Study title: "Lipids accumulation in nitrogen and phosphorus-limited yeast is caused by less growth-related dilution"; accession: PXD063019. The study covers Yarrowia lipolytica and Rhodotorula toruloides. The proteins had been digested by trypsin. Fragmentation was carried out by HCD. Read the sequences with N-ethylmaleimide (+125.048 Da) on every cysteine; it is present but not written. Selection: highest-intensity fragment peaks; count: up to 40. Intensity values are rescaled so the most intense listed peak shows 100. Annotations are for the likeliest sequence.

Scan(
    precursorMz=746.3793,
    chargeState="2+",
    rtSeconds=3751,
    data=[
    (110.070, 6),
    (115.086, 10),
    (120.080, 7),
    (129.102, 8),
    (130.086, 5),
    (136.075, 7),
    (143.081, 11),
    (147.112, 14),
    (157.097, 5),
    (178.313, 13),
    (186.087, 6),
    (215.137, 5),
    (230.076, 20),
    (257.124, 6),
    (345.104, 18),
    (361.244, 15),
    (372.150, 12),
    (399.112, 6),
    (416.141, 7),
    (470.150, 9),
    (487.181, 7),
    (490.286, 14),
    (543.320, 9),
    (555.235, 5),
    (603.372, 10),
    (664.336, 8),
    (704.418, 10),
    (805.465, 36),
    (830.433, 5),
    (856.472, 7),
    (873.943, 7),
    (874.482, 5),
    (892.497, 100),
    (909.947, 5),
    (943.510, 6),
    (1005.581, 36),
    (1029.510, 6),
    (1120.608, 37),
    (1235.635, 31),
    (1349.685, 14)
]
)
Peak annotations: 147.11 (y1) | 361.24 (y3) | 490.29 (y4) | 603.37 (y5) | 704.42 (y6) | 805.47 (y7) | 892.50 (y8) | 1005.58 (y9) | 1120.61 (y10) | 1235.64 (y11) | 1349.69 (y12) | 143.08 (b2) | 257.12 (b3) | 372.15 (b4) | 487.18 (b5) | 129.10 (y1-H2O) | 130.09 (y1-NH3) | 874.48 (y8-H2O) | 470.15 (b5-NH3) | 115.09 (a2) | 186.09 (internal AN) | 215.14 (internal TL) | 230.08 (internal ND) | 345.10 (internal NDD) | 416.14 (internal ANDD)
Match: AANDDLSTTLETLK
Assignment confidence: 0.99
Formula: C62H106N16O26
Calculated mass: 1490.7464 Da
Precursor error: -1.6 ppm
Explained intensity: 81%
Backbone bonds with an ion: 11 of 13
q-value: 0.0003
Order not fixed by the main ion series: T12-L13